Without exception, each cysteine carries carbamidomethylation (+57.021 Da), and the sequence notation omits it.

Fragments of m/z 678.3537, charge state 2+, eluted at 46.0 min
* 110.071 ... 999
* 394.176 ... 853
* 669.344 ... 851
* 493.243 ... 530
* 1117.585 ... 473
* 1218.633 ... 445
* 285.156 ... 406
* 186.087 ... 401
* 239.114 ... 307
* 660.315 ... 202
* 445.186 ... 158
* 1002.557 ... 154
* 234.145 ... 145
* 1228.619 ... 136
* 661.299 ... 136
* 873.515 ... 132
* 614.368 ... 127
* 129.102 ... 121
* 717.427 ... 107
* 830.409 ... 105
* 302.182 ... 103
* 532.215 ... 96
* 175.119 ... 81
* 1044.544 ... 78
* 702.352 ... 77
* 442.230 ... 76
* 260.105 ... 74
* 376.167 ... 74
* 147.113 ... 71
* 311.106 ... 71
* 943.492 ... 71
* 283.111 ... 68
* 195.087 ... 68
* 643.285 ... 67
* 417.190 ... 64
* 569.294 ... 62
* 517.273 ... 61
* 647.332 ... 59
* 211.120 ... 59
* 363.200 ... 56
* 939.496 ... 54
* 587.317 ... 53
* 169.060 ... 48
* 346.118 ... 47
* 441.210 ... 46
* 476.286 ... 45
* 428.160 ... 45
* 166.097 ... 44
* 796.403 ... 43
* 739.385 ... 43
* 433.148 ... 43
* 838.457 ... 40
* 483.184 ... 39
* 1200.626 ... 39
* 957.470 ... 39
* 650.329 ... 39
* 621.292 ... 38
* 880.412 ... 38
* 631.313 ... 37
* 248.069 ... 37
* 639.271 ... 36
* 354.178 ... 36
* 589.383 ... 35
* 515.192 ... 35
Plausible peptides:
  HTDEGVQIISTR (0.90)
Theoretical neutral mass: 1354.6841 Da
Precursor mass error: +6.5 ppm
Intensity explained: 46%
Bonds covered: 8 of 11
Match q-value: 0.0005
Precursor neutral mass: 1354.693 Da
Explained peaks: 110.071 -> imm. H, 175.119 -> y1, 211.120 -> a2, 239.114 -> b2, 285.156 -> internal GVQ, 363.200 -> y3, 476.286 -> y4, 483.184 -> b4, 639.271 -> b6, 669.344 -> parent-H2O 2+, 717.427 -> y6, 873.515 -> y8, 880.412 -> b8, 1002.557 -> y9, 1117.585 -> y10, 1200.626 -> y11-H2O, 1218.633 -> y11

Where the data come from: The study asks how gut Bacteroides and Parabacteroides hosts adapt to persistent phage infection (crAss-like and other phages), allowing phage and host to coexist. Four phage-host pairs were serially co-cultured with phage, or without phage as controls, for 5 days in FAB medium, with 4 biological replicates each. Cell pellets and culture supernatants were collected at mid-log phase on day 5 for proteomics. Proteolysis: trypsin. Setup: Orbitrap Exploris 480, HCD.